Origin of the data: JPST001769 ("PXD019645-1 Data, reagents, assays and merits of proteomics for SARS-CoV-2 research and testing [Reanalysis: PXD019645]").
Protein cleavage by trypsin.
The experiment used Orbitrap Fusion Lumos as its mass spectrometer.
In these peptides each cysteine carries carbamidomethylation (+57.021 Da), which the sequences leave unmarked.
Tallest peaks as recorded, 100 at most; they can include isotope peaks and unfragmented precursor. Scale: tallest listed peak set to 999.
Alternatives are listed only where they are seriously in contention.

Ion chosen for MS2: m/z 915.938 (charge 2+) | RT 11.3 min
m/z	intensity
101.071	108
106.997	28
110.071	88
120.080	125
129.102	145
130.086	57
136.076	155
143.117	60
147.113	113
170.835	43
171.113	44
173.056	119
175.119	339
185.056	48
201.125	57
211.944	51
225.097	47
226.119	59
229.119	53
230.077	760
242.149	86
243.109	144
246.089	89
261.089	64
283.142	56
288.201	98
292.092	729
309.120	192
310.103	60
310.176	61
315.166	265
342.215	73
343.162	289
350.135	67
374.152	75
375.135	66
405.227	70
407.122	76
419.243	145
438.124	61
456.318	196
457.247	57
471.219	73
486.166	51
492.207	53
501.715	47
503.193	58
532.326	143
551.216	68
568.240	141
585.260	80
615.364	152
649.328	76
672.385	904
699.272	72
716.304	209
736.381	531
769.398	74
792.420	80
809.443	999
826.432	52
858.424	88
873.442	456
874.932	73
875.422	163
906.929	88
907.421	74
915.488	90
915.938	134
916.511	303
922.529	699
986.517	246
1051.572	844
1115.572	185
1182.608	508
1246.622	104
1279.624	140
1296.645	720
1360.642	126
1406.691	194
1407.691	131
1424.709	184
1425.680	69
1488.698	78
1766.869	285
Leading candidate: DGGLQNMELHGM(ox)IMLR
Est. probability: 0.99
Modifications: oxidation on M12
Matched intensity: 66%
Backbone bonds with an ion: 14 of 15
Measured neutral mass: 1829.861 Da
Order taken from the database: G11-M12
Assigned peaks: {"175.119": "y_1", "288.201": "y_2", "419.243": "y_3", "532.326": "y_4", "736.381": "y_6", "873.442": "y_7", "986.517": "y_8", "1115.572": "y_9", "1246.622": "y_10", "1360.642": "y_11", "1488.698": "y_12", "858.424": "y_15^2+", "173.056": "b_2", "230.077": "b_3", "343.162": "b_4", "471.219": "b_5", "585.260": "b_6", "716.304": "b_7", "615.364": "y_5-64", "672.385": "y_6-64", "809.443": "y_7-64", "922.529": "y_8-64", "1051.572": "y_9-64", "1182.608": "y_10-64", "1296.645": "y_11-64", "1424.709": "y_12-64", "568.240": "b_6-17", "699.272": "b_7-17", "315.166": "a_4", "906.929": "prec-18^2+", "915.938": "prec^2+", "375.135": "internal NME", "503.193": "internal QNME", "101.071": "imm Q", "110.071": "imm H"}